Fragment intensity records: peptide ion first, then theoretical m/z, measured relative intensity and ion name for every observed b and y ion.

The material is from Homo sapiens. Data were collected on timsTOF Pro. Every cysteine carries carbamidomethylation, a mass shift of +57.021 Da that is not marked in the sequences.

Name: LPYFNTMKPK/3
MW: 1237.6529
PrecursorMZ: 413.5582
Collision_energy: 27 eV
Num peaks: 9
244.166 787 y2
372.261 999 y3
498.255 658 b8^2+
503.301 729 y4
563.292 940 y9^2+
604.349 776 y5
718.392 470 y6
865.460 917 y7
1028.523 552 y8

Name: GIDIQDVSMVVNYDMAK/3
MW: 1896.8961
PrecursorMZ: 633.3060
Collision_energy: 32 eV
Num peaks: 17
286.140 332 b3
349.190 221 y3
399.224 391 b4
464.217 289 y4
527.282 285 b5
627.281 999 y5
642.309 179 b6
741.324 582 y6
741.378 293 b7
828.410 204 b8
840.392 604 y7
939.460 204 y8
959.450 170 b9
1058.519 166 b10
1070.501 238 y9
1157.533 136 y10
1371.628 327 y12

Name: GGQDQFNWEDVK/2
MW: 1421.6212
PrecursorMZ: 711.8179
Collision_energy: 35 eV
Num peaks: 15
243.109 420 b3
246.181 558 y2
358.136 767 b4
361.208 869 y3
490.251 739 y4
633.263 355 b6
676.330 680 y5
747.306 398 b7
790.373 999 y6
933.385 246 b8
937.441 789 y7
1062.427 333 b9
1065.500 449 y8
1180.527 340 y9
1308.585 355 y10

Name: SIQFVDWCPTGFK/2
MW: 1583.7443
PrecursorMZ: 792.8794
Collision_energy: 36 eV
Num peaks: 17
294.181 488 y2
329.182 654 b3
351.203 161 y3
452.250 597 y4
476.250 597 b4
549.303 999 y5
575.319 300 b5
690.346 229 b6
709.334 548 y6
876.425 285 b7
895.413 218 y7
1010.440 530 y8
1036.456 274 b8
1109.508 259 y9
1256.577 323 y10
1384.635 180 y11
1438.646 176 b12